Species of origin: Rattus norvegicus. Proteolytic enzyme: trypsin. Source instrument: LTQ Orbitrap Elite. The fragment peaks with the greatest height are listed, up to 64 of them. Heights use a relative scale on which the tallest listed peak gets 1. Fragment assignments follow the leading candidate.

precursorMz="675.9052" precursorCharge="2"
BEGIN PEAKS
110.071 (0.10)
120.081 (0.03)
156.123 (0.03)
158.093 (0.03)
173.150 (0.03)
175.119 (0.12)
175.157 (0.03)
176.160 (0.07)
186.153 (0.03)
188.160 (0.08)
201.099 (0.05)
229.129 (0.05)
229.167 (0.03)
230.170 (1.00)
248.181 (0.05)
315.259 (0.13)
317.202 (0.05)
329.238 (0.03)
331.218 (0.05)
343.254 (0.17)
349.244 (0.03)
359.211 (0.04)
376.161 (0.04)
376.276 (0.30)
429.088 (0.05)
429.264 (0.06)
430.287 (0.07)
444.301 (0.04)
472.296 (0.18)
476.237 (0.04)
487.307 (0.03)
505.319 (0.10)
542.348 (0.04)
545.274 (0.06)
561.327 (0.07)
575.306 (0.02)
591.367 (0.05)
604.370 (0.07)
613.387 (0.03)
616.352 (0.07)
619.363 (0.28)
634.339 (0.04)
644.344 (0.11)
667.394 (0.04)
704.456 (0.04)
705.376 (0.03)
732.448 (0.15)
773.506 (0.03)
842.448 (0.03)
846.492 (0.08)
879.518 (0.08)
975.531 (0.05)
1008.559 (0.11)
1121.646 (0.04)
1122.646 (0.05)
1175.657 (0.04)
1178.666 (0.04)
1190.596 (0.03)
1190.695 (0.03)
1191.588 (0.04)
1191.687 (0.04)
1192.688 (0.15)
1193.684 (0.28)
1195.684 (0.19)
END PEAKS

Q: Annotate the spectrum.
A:
cleaved tag 230.170
y1 376.276
b3 619.363
b2 472.296
b1 343.254
b4 732.448
a1 315.259
y6 1008.559
y2 505.319
b5 846.492
y5 879.518
b6 975.531
a3 591.367
prec-NH3++ 667.394
a4 704.456
a2 444.301
Imm-F 120.081
y2-H2O 487.307

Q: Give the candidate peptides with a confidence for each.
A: (tmt)-IEFINEK(tmt)
Confidence: high, 99%

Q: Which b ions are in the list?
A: b1, b2, b3, b4, b5 and b6.

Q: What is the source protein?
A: AMMECR1 like (Ammecr1l, G3V9S2), residues 293 to 299; it is shared, with other genes numbering 2.

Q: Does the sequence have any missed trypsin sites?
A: Zero.

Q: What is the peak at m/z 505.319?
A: The ion observed at m/z 505.319 is y2. It represents the last 2 residues (EK), charge 1+.